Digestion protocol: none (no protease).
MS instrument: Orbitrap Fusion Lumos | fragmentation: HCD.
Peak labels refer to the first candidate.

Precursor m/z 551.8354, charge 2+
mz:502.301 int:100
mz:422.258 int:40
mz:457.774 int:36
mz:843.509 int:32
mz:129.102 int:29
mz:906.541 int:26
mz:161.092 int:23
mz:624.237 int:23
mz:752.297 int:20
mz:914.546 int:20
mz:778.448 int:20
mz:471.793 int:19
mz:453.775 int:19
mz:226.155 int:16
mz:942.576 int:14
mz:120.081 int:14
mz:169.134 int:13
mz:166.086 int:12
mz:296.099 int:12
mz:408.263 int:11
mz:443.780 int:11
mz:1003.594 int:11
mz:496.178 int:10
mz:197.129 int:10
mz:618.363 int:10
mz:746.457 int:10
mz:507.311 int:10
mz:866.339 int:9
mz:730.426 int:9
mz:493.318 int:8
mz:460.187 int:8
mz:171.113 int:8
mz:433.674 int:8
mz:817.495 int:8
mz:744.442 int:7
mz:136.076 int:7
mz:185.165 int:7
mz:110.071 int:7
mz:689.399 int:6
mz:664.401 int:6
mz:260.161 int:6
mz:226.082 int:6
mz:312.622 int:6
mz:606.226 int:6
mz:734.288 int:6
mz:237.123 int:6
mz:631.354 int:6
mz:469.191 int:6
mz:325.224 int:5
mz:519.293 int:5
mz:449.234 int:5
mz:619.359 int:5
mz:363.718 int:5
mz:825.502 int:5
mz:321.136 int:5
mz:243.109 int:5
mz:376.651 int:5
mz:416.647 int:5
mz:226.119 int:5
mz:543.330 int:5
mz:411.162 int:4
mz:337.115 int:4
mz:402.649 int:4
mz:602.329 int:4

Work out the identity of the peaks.
ion	m/z
immonium Y	136.076
y_2	161.092
a_2	169.134
int(VA)	171.113
b_2	197.129
int(PK)	226.155
y_3	260.161
b_3	325.224
b_7++	422.258
y_8++	453.775
b_8++	471.793
y_9++	502.301
b_9++	507.311
int(NYKL)	519.293
b_5	602.329
int(PKNYK)	631.354
y_6	664.401
b_6	730.426
int(PKNYKL)	744.442
y_7	778.448
b_7-H2O	825.502
b_7	843.509
y_8	906.541
b_8	942.576
y_9	1003.594

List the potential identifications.
1) VPKNYKLVAA	99%

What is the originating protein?
Cleavage and polyadenylation specificity factor subunit 5 (NUDT21, O43809), residues 187 to 196.